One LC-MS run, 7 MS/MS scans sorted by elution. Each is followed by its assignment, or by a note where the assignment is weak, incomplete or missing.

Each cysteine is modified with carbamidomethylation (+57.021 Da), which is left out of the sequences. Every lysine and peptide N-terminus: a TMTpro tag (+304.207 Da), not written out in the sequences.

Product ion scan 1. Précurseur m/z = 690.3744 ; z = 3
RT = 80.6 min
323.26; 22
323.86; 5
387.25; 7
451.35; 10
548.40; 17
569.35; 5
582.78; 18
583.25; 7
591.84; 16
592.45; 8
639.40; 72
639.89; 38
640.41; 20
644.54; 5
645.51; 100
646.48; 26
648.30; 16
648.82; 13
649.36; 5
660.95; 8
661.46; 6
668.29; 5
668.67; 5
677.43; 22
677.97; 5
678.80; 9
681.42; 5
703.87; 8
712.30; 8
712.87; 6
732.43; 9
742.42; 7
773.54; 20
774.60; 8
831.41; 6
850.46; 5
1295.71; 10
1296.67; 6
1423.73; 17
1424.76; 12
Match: DAVMEMNSIQPPK at M+1, fairly confident, 90%
Bond coverage: 6 of 12
Observed mass: 2068.101 Da (M+1 peak)
Marked peaks: 451.35 is y1, 548.40 is y2, 645.51 is y3, 323.26 is y3²⁺, 773.54 is y4, 387.25 is y4²⁺, 850.46 is b5, 591.84 is b8²⁺, 1295.71 is b9, 648.30 is b9²⁺, 1423.73 is b10, 712.30 is b10²⁺, 582.78 is b8-H2O²⁺, 639.40 is b9-H2O²⁺, 646.48 is y3 iso1, 774.60 is y4 iso1, 1296.67 is b9 iso1, 1424.76 is b10 iso1

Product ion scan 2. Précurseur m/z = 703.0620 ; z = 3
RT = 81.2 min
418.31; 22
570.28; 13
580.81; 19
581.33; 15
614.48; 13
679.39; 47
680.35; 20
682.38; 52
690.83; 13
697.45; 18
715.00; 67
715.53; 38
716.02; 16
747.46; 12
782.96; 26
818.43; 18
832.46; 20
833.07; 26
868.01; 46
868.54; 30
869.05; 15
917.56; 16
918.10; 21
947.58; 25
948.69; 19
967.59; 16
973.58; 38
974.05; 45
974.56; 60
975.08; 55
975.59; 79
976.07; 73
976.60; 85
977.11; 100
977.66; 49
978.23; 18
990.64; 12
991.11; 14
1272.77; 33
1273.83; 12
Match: CVDRPVEGYLAVAVVR, confident, 99%
Bond coverage: 9 of 15
Observed mass: 2106.164 Da
Peptide ends: one end was not made by the enzyme
Marked peaks: 614.48 is y6, 947.58 is y9, 1272.77 is y12, 715.00 is y13²⁺, 679.39 is b3, 418.31 is b4²⁺, 580.81 is b7²⁺, 690.83 is b9²⁺, 747.46 is b10²⁺, 782.96 is b11²⁺, 832.46 is b12²⁺, 868.01 is b13²⁺, 917.56 is b14²⁺, 818.43 is b4-NH3, 697.45 is p-H2O³⁺, 680.35 is b3 iso1, 948.69 is y9 iso1, 1273.83 is y12 iso1

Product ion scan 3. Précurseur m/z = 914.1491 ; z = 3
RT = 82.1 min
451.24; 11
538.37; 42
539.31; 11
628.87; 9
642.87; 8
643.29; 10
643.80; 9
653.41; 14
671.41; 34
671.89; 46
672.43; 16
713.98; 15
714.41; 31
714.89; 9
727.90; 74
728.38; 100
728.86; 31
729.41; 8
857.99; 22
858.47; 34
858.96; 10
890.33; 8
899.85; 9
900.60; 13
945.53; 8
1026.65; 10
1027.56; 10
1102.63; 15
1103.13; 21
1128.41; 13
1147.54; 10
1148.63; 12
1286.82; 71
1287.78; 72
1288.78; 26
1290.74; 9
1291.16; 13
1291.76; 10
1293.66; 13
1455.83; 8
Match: AVNQEVSDHGLPYLPYDSK, confident, 99%
Bond coverage: 9 of 18
Observed mass: 2739.425 Da
Peptide ends: one end was not made by the enzyme
Marked peaks: 451.24 is y1, 538.37 is y2, 653.41 is y3, 1026.65 is y6, 1286.82 is y8, 643.80 is y8²⁺, 945.53 is b6, 1147.54 is b8, 643.29 is b9²⁺, 671.41 is b10²⁺, 728.38 is b11²⁺, 857.99 is b13²⁺, 539.31 is y2 iso1, 1287.78 is y8 iso1

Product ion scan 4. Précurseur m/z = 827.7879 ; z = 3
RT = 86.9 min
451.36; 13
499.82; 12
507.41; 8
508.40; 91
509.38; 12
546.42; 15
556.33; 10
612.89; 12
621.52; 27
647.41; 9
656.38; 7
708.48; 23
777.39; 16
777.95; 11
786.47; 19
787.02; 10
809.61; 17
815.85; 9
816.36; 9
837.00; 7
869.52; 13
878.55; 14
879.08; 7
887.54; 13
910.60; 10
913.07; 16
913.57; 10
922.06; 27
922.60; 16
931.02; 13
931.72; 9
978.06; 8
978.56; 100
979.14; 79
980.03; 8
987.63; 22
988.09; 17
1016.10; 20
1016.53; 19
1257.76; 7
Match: GQEELHIISMETTSIGK, confident, 99%
Bond coverage: 10 of 16
Observed mass: 2480.342 Da
Peptide ends: one end was not made by the enzyme
Marked peaks: 451.36 is y1, 508.40 is y2, 621.52 is y3, 708.48 is y4, 809.61 is y5, 910.60 is y6, 1257.76 is y9, 499.82 is b6²⁺, 556.33 is b7²⁺, 612.89 is b8²⁺, 656.38 is b9²⁺, 786.47 is b11²⁺, 837.00 is b12²⁺, 887.54 is b13²⁺, 931.02 is b14²⁺, 1016.10 is b16²⁺, 647.41 is b9-H2O²⁺, 878.55 is b13-H2O²⁺, 922.06 is b14-H2O²⁺, 978.56 is b15-H2O²⁺, 987.63 is b15²⁺ or y15-H2O²⁺, 509.38 is y2 iso1

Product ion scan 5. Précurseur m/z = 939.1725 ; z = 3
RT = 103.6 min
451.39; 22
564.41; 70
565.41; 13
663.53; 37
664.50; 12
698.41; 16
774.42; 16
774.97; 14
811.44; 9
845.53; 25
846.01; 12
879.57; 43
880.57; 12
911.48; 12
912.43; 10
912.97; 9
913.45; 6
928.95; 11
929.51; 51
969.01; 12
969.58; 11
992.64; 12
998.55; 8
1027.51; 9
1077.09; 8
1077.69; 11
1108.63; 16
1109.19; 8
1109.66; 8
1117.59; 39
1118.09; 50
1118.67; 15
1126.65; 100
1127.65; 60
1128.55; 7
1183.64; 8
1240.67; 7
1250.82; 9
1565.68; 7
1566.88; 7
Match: AFCDLSQPQTLEELN(deam)TVLK, fairly confident, 95%
Bond coverage: 9 of 18
Observed mass: 2814.496 Da
Marked peaks: 451.39 is y1, 564.41 is y2, 663.53 is y3, 879.57 is y5, 992.64 is y6, 1250.82 is y8, 845.53 is y12²⁺, 911.48 is b5, 998.55 is b6, 1565.68 is b11, 969.01 is b14²⁺, 1077.09 is b16²⁺, 1108.63 is b7-H2O, 774.42 is b11-H2O²⁺, 1117.59 is b17-H2O²⁺, 1126.65 is b17²⁺ or b7, 565.41 is y2 iso1, 664.50 is y3 iso1, 880.57 is y5 iso1, 1566.88 is b11 iso1

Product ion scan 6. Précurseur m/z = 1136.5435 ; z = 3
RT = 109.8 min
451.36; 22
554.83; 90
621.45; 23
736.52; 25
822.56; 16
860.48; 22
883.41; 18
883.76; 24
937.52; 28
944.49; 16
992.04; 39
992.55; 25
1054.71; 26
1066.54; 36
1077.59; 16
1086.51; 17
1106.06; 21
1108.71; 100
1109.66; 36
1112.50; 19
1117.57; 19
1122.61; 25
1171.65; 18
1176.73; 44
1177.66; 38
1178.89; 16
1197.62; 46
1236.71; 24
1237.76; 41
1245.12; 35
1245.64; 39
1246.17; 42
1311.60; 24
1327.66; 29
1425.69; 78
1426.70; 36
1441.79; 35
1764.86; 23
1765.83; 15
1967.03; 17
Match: NMNCIEMGGNPLEN(deam)SGFEPGAFDGLK, leaning, 80%; alternatively NMNCIEMGGN(deam)PLENSGFEPGAFDGLK, doubtful, 10%
Too few site-determining ions to place the modification firmly.
Observed mass: 3406.609 Da
Marked peaks for the leading candidate: 451.36 is y1, 621.45 is y3, 736.52 is y4, 1108.71 is y8, 554.83 is y8²⁺, 1237.76 is y9, 1441.79 is y11, 822.56 is y13²⁺, 992.04 is y16²⁺, 1077.59 is y18²⁺, 1106.06 is y19²⁺, 1171.65 is y20²⁺, 937.52 is b5, 1066.54 is b6, 1197.62 is b7, 1311.60 is b9, 1425.69 is b10, 1764.86 is b13, 1967.03 is b15, 1327.66 is b22-H2O²⁺, 1109.66 is y8 iso1, 1426.70 is b10 iso1, 1765.83 is b13 iso1

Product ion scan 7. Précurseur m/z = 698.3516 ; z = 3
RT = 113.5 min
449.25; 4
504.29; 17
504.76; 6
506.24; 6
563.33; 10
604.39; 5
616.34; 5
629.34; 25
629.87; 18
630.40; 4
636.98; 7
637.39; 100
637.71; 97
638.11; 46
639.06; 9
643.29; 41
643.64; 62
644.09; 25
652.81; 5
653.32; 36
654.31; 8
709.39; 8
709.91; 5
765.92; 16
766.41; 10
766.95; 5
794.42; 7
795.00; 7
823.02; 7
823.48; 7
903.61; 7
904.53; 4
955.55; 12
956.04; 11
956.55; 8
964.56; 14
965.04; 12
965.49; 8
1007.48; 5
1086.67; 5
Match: STCPPCPAELLGGPSVF, fairly confident, 90%
Bond coverage: 8 of 16
Observed mass: 2092.033 Da
Peptide ends: one end was not made by the enzyme
Marked peaks: 449.25 is y4, 506.24 is y5, 563.33 is y6, 1086.67 is y11, 653.32 is b3, 1007.48 is b6, 504.29 is b6²⁺, 652.81 is b9²⁺, 709.39 is b10²⁺, 765.92 is b11²⁺, 794.42 is b12²⁺, 823.02 is b13²⁺, 964.56 is b16²⁺, 955.55 is b16-H2O²⁺, 654.31 is b3 iso1

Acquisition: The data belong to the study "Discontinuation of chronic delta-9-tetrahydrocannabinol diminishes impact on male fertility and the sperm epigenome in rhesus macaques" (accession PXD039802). Taxonomy: Macaca mulatta. Experimental condition: run type: fraction series; material: seminal fluid; mixed conditions: pre-THC, moderate THC, heavy THC and post-discontinuation samples plus pooled reference. enzyme=trypsin. The instrument in this experiment was Orbitrap Fusion. Low-resolution MS/MS; allow 0.5 m/z on fragment masses.